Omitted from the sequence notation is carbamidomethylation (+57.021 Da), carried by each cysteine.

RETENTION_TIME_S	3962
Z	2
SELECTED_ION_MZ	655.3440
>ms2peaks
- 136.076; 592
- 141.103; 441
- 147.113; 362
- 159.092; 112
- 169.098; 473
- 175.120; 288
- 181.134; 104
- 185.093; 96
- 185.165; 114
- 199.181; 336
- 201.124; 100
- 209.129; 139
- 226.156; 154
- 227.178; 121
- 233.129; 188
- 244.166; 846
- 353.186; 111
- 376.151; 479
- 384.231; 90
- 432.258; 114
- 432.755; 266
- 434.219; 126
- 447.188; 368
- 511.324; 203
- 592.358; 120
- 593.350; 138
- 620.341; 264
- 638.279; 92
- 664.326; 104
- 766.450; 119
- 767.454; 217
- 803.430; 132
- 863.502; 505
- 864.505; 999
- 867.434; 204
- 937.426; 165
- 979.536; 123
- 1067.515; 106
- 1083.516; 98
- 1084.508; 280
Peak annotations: 244.166 [y2], 136.076 [Y immonium], 863.502 [y9], 376.151 [internal PYD], 169.098 [b2], 141.103 [a2], 447.188 [b4], 147.113 [y1], 511.324 [y5], 226.156 [y2-H2O], 766.450 [y8], 432.258 [y9(2+)], 185.093 [internal PS]
Interpretation: APYDPPSAPGIPK - confident
PTMs: none
Elemental formula: C61H92N14O18
Error: +1.6 ppm
Bond coverage: 6 of 12
Neutral mass: 1308.673 Da

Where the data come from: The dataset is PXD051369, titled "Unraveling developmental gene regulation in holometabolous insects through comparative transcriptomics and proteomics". Taxon: Bombyx mori. Recorded for this sample: material: whole animal; time: pupa, day 3 post-pupation; stage: pupa. Digested with trypsin. Which instrument and fragmentation? Orbitrap Exploris 480 and HCD.